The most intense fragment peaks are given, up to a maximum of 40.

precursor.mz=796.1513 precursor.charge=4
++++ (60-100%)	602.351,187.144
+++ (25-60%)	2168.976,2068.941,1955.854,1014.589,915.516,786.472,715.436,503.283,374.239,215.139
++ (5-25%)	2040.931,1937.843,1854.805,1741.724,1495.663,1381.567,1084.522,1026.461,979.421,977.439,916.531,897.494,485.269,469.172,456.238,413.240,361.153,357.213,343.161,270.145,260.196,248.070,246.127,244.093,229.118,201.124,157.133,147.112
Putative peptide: TLSC(cam)LSTSTDAASVVHSTDLVVEAIVENLK and a sodium ion in place of a proton (+21.982 Da), position not fixed by the fragments, probability 0.40
Precursor neutral mass: 3180.576 Da
Peak annotations: 187.144 = a2, 602.351 = y5, 786.472 = y7, 1955.854 = b19, 2068.941 = b20, 715.436 = y6, 1014.589 = y9, 915.516 = y8, 503.283 = y4, 215.139 = b2, 374.239 = y3, 248.070 = internal SC(cam), 229.118 = internal DL, 1937.843 = b19-H2O, 343.161 = internal VEN, 201.124 = internal LS, 260.196 = y2, 1084.522 = b21 2+, 147.112 = y1, 485.269 = y4-H2O, 361.153 = internal LSC(cam), 897.494 = y8-H2O, 357.213 = y3-NH3, 244.093 = internal EN, 413.240 = internal VEAI

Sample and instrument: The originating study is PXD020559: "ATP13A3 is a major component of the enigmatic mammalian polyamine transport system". Sample origin: Cricetulus griseus. Recorded for this sample: strain: CHO cells; material: cells; extract: membrane fraction. The proteins were cleaved with trypsin. Data were collected on Q Exactive HF. Fragment peaks have been charge-reduced to 1+ wherever their charge could be determined.